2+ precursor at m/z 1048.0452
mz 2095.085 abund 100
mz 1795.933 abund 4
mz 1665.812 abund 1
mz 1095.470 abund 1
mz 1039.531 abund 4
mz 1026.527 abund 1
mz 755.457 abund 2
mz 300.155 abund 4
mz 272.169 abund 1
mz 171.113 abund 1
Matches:
1) VAEIYYNSLATDEVVRPR | 0.60
Neutral mass: 2094.076 Da
Identified fragments: 171.11 b2, 272.17 y2, 300.16 b3, 755.46 y6, 1039.53 precursor-NH3^2, 1665.81 y14-NH3, 1795.93 y15, 2095.09 precursor

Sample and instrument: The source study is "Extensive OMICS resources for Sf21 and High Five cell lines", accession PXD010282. The study's record names Spodoptera frugiperda and Trichoplusia ni. The sample: strain: High Five; material: cells; extract: tryptic peptides, high pH reversed-phase prefractionated; method: MaxQuant Andromeda peak list, HCD FTMS. The protease used was trypsin. Processing: isotope clusters collapsed and converted to charge 1; other peaks left as measured.